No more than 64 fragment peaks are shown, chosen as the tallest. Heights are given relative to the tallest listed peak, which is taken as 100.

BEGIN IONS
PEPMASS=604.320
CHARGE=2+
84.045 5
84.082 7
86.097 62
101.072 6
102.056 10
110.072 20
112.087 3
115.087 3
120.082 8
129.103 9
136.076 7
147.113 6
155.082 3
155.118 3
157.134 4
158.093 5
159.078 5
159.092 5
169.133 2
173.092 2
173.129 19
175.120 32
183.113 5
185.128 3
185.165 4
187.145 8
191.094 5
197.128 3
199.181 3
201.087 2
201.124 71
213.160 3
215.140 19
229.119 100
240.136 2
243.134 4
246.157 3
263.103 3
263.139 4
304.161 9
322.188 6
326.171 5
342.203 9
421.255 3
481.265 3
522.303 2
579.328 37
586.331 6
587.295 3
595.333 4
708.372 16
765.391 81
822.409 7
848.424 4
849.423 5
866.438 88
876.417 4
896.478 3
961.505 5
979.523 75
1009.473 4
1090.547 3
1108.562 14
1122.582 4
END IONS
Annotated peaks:
ion	m/z
y1	175.12
y2	322.19
y3	421.26
y4	522.30
y5	579.33
y6	708.37
y7	765.39
y8	866.44
y9	979.52
y10	1108.56
b2	229.12
b3	342.20
y1-NH3	158.09
y8-H2O	848.42
y9-H2O	961.51
y9-H2O++	481.27
y10-H2O	1090.55
a2	201.12
int TG	159.08
int LT-CO	187.15
int LT-H2O	197.13
int LT	215.14
int EL	243.13
immonium E-H2O	84.05
immonium L/I	86.10
immonium E	102.06
immonium R-NH3	112.09
immonium F	120.08
ID: VELTGEGTVFR
Certainty: near certain
Modifications: none
Molecular formula: C53H86N14O18
Monoisotopic mass: 1206.6245 Da
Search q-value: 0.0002
Protein: mannose-6-phosphate isomerase (manA, A0ABY3Z648)
Residues: 394-404
Protein's organism: Streptomyces rimosus

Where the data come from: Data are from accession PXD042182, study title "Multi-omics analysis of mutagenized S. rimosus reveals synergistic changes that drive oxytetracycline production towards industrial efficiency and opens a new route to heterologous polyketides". Origin (species): Streptomyces rimosus subsp. rimosus. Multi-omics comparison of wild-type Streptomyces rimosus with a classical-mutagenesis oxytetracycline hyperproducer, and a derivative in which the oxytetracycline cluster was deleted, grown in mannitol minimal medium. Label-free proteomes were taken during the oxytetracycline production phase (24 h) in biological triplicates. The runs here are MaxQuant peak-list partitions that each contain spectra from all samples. Recorded for this sample: material: cells. Protease for the digest: trypsin. Run on Q Exactive HF. The peak lists were processed by MaxQuant, which moves fragments of known charge to their 1+ m/z.